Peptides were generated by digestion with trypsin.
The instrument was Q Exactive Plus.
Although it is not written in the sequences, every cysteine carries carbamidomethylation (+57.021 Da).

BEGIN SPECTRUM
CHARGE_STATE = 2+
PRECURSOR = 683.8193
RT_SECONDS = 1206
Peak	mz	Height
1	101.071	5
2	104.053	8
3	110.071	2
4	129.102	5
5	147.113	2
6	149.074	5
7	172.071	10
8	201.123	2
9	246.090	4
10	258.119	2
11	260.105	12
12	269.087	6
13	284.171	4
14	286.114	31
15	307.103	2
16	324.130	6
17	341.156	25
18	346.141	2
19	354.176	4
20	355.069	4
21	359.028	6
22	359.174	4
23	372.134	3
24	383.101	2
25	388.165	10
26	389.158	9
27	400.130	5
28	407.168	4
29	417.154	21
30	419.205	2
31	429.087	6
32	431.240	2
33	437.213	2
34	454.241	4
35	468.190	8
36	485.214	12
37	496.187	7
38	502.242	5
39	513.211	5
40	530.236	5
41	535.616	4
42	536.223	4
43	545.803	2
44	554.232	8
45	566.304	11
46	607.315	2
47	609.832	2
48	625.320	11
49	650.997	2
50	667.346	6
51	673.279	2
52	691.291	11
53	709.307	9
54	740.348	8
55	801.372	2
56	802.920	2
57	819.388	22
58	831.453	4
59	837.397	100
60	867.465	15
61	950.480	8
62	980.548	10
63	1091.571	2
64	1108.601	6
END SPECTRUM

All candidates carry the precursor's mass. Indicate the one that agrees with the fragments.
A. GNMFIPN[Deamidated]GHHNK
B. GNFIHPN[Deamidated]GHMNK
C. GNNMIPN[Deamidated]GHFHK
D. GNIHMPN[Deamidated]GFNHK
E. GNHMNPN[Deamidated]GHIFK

Candidate C. For the b and y ions, the match counts are 3 for A, 2 for B, 12 for C, 5 for D and 2 for E.

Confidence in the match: 99%
Fragment ions:
y(1) 147.113
y(2) 284.171
y(3) 431.240
y(5) 625.320
y(6) 740.348
y(7) 837.397
y(7)++ 419.205
y(8) 950.480
b(2) 172.071
b(3) 286.114
b(4) 417.154
b(5) 530.236
y(1)-H2O 129.102
b(3)-NH3 269.087
b(4)-NH3 400.130
b(5)-NH3 513.211
a(3) 258.119
a(4) 389.158
a(5) 502.242
int(NM) 246.090
int(NMI) 359.174
int(PN[Deamidated]GH) 407.168
int(PN[Deamidated]GHF) 554.232
int(PN[Deamidated]GHFH) 691.291
imm. M 104.053
imm. H 110.071